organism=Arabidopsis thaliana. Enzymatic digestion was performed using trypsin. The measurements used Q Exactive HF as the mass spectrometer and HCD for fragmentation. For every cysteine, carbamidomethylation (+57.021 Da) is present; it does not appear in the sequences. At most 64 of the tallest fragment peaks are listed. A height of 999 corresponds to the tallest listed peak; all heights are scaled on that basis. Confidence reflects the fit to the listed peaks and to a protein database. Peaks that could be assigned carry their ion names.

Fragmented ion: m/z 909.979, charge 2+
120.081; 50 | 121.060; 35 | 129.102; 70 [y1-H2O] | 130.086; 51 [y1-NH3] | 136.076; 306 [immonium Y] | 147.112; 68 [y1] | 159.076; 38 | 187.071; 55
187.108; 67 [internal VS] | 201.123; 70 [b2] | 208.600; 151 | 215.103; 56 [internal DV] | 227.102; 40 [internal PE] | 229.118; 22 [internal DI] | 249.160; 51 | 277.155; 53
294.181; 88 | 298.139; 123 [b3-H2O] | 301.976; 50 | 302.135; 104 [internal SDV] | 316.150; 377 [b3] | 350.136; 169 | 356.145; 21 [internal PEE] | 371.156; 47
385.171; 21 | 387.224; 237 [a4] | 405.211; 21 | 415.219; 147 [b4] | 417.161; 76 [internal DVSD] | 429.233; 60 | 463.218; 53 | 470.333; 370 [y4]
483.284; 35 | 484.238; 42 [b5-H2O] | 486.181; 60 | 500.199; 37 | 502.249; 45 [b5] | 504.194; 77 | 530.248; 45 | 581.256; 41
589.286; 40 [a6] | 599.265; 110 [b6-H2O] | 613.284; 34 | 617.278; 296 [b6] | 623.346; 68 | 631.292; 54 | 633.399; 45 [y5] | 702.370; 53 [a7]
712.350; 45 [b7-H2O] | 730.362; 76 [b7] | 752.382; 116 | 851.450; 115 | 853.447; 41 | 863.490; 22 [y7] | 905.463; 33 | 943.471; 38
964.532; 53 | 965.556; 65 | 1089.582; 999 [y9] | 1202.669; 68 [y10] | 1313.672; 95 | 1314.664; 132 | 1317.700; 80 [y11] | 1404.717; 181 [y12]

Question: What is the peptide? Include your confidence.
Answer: ISDVSDIPEETYPLLK (confidence 90%)

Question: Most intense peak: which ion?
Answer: The ion observed at m/z 1089.582 is y9. It represents the last 9 residues (PEETYPLLK), charge 1+.